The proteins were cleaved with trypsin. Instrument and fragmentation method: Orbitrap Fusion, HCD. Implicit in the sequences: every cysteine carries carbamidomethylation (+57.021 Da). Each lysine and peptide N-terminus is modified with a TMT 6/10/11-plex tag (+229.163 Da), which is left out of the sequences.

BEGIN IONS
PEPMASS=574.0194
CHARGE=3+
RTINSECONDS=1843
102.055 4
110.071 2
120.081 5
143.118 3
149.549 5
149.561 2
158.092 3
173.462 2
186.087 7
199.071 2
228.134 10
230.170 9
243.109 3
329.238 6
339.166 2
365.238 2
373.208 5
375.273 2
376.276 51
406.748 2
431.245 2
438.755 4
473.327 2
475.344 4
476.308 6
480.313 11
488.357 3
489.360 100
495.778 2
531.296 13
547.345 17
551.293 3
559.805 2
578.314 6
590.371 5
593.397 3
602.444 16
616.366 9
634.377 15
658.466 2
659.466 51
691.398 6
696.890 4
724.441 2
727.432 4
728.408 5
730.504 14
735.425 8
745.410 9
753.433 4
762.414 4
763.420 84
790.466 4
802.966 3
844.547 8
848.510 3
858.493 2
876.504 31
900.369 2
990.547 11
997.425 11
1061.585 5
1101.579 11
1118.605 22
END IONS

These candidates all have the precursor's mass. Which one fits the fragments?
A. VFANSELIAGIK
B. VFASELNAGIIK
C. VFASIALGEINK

B, peptide VFASELNAGIIK. The matched b and y ions number 7 for A, 15 for B and 5 for C.

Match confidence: confident, 99%
Peaks accounted for:
| m/z | ion |
|---|---|
| 102.055 | imm. E |
| 120.081 | imm. F |
| 158.092 | int(NA-CO) |
| 186.087 | int(NA) |
| 228.134 | int(LN) |
| 230.170 | intact tag |
| 243.109 | int(NAG) |
| 329.238 | b1 |
| 376.276 | y1 |
| 476.308 | b2 |
| 489.360 | y2 |
| 547.345 | b3 |
| 602.444 | y3 |
| 616.366 | b4-H2O |
| 634.377 | b4 |
| 659.466 | y4 |
| 730.504 | y5 |
| 735.425 | a5 |
| 745.410 | b5-H2O |
| 763.420 | b5 |
| 844.547 | y6 |
| 848.510 | a6 |
| 858.493 | b6-H2O |
| 876.504 | b6 |
| 990.547 | b7 |
| 1061.585 | b8 |
| 1101.579 | b9-NH3 |
| 1118.605 | b9 |